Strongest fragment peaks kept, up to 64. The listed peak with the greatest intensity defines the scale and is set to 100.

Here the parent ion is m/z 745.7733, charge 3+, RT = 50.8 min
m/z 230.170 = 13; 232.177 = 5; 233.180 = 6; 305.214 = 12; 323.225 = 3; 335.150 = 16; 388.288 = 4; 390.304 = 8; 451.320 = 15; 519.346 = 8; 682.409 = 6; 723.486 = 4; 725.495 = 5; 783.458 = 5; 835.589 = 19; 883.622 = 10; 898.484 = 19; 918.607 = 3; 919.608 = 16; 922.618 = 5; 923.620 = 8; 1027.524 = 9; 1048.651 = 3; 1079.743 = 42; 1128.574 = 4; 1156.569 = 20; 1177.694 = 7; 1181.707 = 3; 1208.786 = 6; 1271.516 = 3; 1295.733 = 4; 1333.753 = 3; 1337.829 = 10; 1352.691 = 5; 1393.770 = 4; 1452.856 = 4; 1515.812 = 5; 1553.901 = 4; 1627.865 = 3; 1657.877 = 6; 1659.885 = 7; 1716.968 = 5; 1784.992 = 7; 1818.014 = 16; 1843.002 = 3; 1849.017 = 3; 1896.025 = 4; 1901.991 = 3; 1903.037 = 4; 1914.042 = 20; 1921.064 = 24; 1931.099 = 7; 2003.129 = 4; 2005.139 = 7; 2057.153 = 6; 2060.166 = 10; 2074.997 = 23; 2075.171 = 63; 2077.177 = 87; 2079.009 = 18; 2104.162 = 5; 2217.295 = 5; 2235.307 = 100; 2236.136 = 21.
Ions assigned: 451.320 y1 | 883.622 y2 | 1079.743 y4 | 1208.786 y5 | 1337.829 y6 | 1452.856 y7 | 1553.901 y8 | 1716.968 y9 | 1818.014 y10 | 519.346 b2 | 682.409 b3 | 783.458 b4 | 898.484 b5 | 1027.524 b6 | 1156.569 b7 | 1352.691 b9 | 1784.992 b10 | 390.304 a1 | 1128.574 a7 | 2235.307 precursor | 305.214 intact tag
Peptide call: (tmtpro)-ITYTDEEPVK(tmtpro)K(tmtpro)
How sure: near certain, 99%
Lower-ranked matches: none found
Calculated mass: 2234.2980 Da; Explained intensity: 40%; Cleavages seen: 9 of 10; Protein: Heterogeneous nuclear ribonucleoprotein D-like (Hnrnpdl, Q3SWU3); Species: Rattus norvegicus

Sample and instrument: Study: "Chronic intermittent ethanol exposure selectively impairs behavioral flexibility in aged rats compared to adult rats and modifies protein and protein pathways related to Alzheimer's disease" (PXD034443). Sample species: Rattus norvegicus. Recorded for this sample: material: hippocampus; time: aged (70 weeks old at start); tmt mix: ethanol gavage and water gavage rats; fraction: 3. The sample was digested using trypsin. Acquired on Q Exactive HF.